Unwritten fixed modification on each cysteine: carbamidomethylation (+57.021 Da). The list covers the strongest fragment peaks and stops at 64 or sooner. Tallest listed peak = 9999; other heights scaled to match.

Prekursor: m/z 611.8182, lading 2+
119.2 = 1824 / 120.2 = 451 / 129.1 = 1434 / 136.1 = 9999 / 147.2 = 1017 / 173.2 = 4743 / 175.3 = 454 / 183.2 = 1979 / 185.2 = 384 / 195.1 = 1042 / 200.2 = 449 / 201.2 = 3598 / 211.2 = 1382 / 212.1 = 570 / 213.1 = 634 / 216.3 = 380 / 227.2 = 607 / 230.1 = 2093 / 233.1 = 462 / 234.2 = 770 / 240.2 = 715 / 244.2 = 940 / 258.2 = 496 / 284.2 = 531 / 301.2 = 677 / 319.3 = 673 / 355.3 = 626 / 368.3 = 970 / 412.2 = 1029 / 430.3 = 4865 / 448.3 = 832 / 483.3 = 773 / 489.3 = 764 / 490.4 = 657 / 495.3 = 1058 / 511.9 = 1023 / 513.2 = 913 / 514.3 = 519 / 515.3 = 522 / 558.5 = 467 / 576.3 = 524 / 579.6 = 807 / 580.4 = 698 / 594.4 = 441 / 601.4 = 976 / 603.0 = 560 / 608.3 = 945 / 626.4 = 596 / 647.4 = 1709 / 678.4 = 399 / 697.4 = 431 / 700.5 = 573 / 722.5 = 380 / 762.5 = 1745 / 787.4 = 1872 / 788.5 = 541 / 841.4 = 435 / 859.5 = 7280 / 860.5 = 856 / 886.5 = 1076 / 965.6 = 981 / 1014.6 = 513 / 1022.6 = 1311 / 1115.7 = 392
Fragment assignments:
- y1-H2O, 129.1
- immonium Y, 136.1
- y1, 147.2
- a2, 173.2
- b2-H2O, 183.2
- b2, 201.2
- y2-H2O, 216.3
- y2, 234.2
- y8 2+ or y4-H2O, 430.3
- y4, 448.3
- y9 2+, 511.9
- parent-H2O 2+, 603.0
- y6 or b6, 647.4
- y7, 762.5
- y8-H2O, 841.4
- y8, 859.5
- y8 13C, 860.5
- y9, 1022.6
Call: SLYPDAQTISK (almost certain)
Molecular formula: C54H87N13O19; Theoretical neutral mass: 1221.6241 Da; Explained intensity: 56%; Cleavages seen: 6 of 10; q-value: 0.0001

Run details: Sample details: organism: Salmonella enterica serovar Typhimurium; material: cells; medium: M9CA medium with glucose. Digestion of the proteins employed trypsin. The experiment used Orbitrap Fusion Lumos as its mass spectrometer. Fragments were measured at unit resolution, so match them within 0.5 m/z.